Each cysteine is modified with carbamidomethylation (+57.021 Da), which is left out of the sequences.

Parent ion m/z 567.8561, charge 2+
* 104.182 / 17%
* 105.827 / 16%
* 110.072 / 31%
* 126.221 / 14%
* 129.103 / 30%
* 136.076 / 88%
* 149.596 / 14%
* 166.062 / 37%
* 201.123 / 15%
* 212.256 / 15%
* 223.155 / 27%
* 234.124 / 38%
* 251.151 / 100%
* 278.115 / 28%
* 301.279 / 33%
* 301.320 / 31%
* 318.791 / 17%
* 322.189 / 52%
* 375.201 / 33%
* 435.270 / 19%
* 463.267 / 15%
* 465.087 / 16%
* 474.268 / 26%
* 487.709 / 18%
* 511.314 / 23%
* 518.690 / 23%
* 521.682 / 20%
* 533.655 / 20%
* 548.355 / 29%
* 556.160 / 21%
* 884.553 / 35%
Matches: {"LHALILVNNK": "99%"}
Molecular formula: C52H91N15O13; Intensity explained: 45%; Backbone bonds with an ion: 7 of 9; From protein: Decorin (DCN, P07585); Species: Homo sapiens; Observed mass: 1133.698 Da; Termini: one end was not made by the enzyme
Peak labels: 110.07 immonium H | 129.10 y1-H2O | 223.16 a2 | 251.15 b2 | 322.19 b3 | 375.20 y3 | 435.27 b4 | 474.27 y4 | 511.31 y9++ | 548.36 b5 | 884.55 y8

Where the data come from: Species sampled: Homo sapiens. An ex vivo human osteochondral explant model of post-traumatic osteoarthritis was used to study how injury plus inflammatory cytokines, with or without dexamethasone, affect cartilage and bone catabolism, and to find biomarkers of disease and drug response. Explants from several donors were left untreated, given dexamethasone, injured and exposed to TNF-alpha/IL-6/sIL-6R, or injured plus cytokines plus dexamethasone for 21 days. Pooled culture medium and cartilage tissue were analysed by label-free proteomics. Sample details: material: articular cartilage; clinical group: normal (Collins grade 0-1); treatment: no treatment; time: 21 days culture; medium: low-glucose phenol red-free DMEM. The digest was prepared with trypsin. Instrument: Q Exactive HF-X (fragmentation by HCD).